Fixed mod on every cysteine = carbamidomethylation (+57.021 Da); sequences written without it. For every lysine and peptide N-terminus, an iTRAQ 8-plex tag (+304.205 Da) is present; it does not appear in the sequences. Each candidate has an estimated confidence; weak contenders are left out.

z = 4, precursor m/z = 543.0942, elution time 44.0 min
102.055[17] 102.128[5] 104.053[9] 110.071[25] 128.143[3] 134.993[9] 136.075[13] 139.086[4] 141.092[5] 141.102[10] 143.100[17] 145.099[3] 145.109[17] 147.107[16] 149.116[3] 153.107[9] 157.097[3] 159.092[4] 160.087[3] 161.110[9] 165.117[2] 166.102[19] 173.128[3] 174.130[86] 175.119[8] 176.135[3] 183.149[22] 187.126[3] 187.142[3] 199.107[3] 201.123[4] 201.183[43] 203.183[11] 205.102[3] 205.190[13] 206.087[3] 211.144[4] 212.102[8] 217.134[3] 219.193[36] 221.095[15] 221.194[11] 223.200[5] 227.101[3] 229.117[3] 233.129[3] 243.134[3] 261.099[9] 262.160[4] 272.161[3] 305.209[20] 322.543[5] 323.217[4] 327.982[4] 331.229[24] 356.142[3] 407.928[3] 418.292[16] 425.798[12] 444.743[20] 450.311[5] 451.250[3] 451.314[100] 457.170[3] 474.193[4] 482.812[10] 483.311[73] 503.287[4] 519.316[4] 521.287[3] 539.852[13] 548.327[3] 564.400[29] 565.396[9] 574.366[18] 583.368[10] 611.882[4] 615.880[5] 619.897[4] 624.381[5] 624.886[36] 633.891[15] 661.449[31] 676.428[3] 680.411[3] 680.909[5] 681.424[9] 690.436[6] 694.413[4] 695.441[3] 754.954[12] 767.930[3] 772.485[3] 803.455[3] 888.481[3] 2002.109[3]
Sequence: IKDLSTIEPLK
Match confidence: 50%
Alternative assignments: LKDISTLEPLK, 50%
Precursor neutral mass: 2168.348 Da
Ions assigned (top candidate): 102.055 is immonium E, 305.209 is intact tag, 331.229 is y3++, 418.292 is b1, 425.798 is b2++, 451.314 is y1, 483.311 is b3++, 539.852 is b4++, 564.400 is y2, 574.366 is b5-H2O++, 583.368 is b5++, 624.886 is b6-H2O++, 633.891 is b6++, 661.449 is y3, 681.424 is b7-H2O++, 690.436 is b7++, 754.954 is b8++, 772.485 is y4-H2O

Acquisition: The proteins had been digested by trypsin. The data come from Q Exactive.